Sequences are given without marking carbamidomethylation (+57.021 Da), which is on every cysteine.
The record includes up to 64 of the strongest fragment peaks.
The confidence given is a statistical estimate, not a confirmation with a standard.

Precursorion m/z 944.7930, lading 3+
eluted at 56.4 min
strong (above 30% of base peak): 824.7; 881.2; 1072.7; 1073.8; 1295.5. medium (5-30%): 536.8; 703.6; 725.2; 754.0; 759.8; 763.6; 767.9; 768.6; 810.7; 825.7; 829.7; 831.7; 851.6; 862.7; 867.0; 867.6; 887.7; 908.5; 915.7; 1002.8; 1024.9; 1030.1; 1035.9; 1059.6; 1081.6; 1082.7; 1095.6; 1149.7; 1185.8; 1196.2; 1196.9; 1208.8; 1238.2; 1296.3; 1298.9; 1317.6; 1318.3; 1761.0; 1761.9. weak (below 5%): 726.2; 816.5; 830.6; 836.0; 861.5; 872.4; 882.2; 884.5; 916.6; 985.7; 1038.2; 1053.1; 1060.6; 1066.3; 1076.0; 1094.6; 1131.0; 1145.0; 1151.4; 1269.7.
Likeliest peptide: VVSMDENFHPLNELIPLVYIQDPK plus a sodium ion in place of a proton (+21.982 Da), site not determined
Certainty: 90%
From protein: Alpha-2-macroglobulin (A2M, P01023)
Neutral mass: 2831.357 Da
Ion assignments:
| m/z | ion |
|---|---|
| 536.8 | y9^2+ |
| 703.6 | b12^2+ |
| 763.6 | y6 |
| 767.9 | b13^2+ or y19^3+ |
| 824.7 | b14^2+ |
| 862.7 | y7 |
| 867.6 | y15-H2O^2+ |
| 881.2 | b15^2+ |
| 1035.9 | b18^2+ |
| 1072.7 | y9 |
| 1073.8 | y9 isotope |
| 1076.0 | y18^2+ |
| 1081.6 | b9 |
| 1082.7 | b9 isotope |
| 1151.4 | y19^2+ |
| 1185.8 | y10 |
| 1208.8 | y20^2+ |
| 1295.5 | b22^2+ |
| 1298.9 | y11 |
| 1317.6 | y22^2+ |
| 1761.0 | b15 |
| 1761.9 | b15 isotope |

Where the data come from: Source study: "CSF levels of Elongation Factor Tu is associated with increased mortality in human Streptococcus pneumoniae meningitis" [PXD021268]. Species of origin: Homo sapiens. Experimental condition: material: cerebrospinal fluid; clinical group: pneumococcal meningitis; time: hospital admission, before antibiotics. Digestion: trypsin. Data were collected with CID fragmentation on LTQ Orbitrap. Fragment m/z values are accurate only to about 0.5.